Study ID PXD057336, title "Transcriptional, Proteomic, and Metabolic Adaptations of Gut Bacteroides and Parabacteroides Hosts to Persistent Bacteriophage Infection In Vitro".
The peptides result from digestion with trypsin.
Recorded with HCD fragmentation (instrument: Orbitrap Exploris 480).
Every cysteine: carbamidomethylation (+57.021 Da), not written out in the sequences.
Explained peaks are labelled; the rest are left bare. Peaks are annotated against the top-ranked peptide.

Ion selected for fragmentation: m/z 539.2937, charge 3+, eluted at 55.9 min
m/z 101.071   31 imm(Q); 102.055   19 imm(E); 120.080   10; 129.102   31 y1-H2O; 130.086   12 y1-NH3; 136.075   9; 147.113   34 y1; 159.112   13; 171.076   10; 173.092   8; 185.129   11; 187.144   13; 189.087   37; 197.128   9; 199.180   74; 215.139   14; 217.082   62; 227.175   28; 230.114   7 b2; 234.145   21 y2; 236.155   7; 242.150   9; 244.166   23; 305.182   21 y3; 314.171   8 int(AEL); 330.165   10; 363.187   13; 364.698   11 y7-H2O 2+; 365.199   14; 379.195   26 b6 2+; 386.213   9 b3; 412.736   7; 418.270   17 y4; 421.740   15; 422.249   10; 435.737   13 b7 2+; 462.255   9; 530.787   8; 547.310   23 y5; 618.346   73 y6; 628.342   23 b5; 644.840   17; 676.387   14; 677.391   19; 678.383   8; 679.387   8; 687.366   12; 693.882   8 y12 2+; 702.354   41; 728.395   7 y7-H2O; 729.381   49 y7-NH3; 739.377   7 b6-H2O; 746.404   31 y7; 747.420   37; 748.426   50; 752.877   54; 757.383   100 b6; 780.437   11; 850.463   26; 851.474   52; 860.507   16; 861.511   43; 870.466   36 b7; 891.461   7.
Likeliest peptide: TQRIEELQAELASK - secure
Chemical formula: C68H118N20O25
Explained intensity: 42%
Bond coverage: 11 of 13
Neutral mass: 1614.859 Da
Residues the ladder does not order: T1-Q2, I4-E5
Likely also present: SEIATLVTDK (2+, m/z 538.79): 217.08: b2 | 330.17: b3 | 363.19: y3 | 462.26: y4 | 676.39: y6 | 747.42: y7 | 860.51: y8